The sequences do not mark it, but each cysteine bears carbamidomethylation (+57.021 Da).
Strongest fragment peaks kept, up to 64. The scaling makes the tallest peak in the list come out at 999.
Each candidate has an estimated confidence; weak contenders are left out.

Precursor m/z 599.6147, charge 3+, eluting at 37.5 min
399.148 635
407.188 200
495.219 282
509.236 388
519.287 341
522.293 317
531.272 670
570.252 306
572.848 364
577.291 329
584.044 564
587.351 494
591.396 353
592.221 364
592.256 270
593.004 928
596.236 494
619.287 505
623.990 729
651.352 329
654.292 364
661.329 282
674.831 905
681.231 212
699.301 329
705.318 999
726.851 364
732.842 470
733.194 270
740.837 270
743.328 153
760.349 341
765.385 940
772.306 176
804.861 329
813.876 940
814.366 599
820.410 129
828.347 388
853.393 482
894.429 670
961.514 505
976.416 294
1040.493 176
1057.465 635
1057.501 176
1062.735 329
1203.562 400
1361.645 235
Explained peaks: y5+ (651.35), y6+ +N (765.39), y7+ +E (894.43), y8+ +Y (1057.50), y10++ +KY (674.83), y12++ +YD (813.88), b5+ (577.29), y12-H2O++ (804.86), YDKY internal (570.25)
Best hit: AVYDKYYENETFVR (0.99)
Formula: C83H117N19O26
Monoisotopic mass: 1795.8417 Da
Mass error: -10.8 ppm
Bond coverage: 7 of 13
Precursor neutral mass: 1795.822 Da
Residues whose order the peaks leave open: A1-V2, Y3-D4, E10-R14

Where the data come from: Proteins were cut into peptides with trypsin.